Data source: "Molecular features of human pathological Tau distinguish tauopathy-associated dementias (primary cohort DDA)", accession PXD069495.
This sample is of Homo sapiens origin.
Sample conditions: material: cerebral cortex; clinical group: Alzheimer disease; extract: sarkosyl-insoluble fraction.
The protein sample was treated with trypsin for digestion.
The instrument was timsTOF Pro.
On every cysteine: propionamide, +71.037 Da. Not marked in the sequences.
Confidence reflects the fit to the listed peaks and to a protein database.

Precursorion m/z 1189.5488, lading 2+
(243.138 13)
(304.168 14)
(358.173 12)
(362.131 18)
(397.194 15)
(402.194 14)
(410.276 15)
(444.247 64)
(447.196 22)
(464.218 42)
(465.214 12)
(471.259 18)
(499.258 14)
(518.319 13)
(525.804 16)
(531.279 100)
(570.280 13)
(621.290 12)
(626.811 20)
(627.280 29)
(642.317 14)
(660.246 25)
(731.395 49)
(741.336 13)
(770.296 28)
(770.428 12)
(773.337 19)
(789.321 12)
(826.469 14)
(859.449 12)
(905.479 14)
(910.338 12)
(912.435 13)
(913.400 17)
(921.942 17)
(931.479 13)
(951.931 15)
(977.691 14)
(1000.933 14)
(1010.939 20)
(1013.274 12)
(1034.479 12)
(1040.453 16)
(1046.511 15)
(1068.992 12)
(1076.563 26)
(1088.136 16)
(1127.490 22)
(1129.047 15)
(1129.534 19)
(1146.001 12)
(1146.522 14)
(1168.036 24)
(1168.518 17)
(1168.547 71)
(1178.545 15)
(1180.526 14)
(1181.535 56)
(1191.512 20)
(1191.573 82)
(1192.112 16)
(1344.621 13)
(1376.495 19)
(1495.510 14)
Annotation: 444.247: y4, 531.279: y5, 731.395: y7, 859.449: y8, 1034.479: y19²⁺, 770.296: b7, 1040.453: b9, 1127.490: b10, 1180.526: precursor-H2O²⁺
Match: YFGGTEDR[Deamidated]LSCFAQTVSPAEK
Est. probability: 0.40
Runners-up: YFGGTEDRLSCFAQ[Deamidated]TVSPAEK, 0.15
The site of the modification is ambiguous.
Precursor neutral mass: 2377.083 Da